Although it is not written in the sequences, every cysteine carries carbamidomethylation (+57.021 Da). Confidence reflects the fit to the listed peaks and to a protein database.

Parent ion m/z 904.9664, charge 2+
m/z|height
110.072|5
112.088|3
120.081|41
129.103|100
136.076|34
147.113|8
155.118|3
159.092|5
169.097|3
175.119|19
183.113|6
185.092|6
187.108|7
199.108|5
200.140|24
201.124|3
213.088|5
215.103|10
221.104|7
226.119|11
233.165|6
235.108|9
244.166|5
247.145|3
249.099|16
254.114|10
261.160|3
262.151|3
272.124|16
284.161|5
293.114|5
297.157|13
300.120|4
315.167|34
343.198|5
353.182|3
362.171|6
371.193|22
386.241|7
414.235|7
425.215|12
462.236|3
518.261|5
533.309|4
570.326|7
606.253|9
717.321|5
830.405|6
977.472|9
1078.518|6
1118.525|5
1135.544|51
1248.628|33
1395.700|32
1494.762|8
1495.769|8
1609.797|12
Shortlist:
* AKDVFLGTFLYEYSR | 99%
PTMs: none | Formula: C86H125N19O24 | Calculated mass: 1807.9145 Da | Mass error: +2.1 ppm | Explained intensity: 60% | Bond coverage: 12 of 14 | Source protein: Albumin (ALB, P35747) | Location: 345-359 | Taxon: Equus caballus | Neutral mass: 1807.918 Da | Order not shown by the fragments: A1-K2, Y11-E12
Ions assigned:
112.088	immonium R-NH3
120.081	immonium F
136.076	immonium Y
175.119	y1
183.113	b2-NH3
187.108	internal DV-CO
200.140	b2
215.103	internal DV
233.165	internal FL-CO
247.145	internal VF
261.160	internal FL
262.151	y2
293.114	internal YE
297.157	b3-H2O
315.167	b3
343.198	internal KDV
362.171	internal DVF
386.241	a4
414.235	b4
425.215	y3
717.321	y5
830.405	y6
977.472	y7
1078.518	y8
1118.525	y9-NH3
1135.544	y9
1248.628	y10
1395.700	y11
1494.762	y12
1495.769	y12+i
1609.797	y13

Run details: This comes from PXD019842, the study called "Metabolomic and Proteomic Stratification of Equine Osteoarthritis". Material from Equus caballus was analysed. The sample: material: synovial fluid; extract: native (no depletion). Protease: trypsin. The spectra were recorded on Q Exactive.